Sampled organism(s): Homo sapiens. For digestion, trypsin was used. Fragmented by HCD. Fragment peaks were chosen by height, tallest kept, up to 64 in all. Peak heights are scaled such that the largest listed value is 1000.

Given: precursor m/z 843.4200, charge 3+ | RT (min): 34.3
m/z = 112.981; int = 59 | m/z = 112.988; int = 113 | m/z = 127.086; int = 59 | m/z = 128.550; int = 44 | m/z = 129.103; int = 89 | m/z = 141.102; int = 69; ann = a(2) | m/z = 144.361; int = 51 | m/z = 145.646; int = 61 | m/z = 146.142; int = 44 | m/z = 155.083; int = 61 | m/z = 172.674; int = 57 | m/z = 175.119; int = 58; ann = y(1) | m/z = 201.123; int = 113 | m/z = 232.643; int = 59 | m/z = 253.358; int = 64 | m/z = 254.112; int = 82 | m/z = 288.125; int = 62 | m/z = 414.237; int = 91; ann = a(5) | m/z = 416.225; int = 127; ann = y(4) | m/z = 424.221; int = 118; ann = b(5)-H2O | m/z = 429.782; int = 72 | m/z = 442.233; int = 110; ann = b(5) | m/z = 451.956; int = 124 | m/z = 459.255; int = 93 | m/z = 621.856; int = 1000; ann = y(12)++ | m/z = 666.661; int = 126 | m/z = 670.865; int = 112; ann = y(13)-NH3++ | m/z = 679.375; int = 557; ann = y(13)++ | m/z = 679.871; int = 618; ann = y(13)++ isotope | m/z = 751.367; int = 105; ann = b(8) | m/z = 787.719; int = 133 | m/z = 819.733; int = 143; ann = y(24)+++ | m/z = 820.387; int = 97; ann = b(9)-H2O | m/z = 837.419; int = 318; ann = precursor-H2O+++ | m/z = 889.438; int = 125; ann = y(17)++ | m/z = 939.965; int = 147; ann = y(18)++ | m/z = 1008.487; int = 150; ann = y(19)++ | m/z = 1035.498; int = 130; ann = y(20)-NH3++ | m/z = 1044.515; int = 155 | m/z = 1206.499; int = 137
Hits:
  APSSVAHTSMSDN(deam)GGFKRPLAPSGR - very likely, 90%
Theoretical neutral mass: 2527.2238 Da | Precursor error: +5.7 ppm | Bonds covered: 9 of 24 | From protein: U5 small nuclear ribonucleoprotein TSSC4 (TSSC4, Q9Y5U2) | Residues the ladder does not order: P2-V5, S9-D12, G14-A21, P22-G24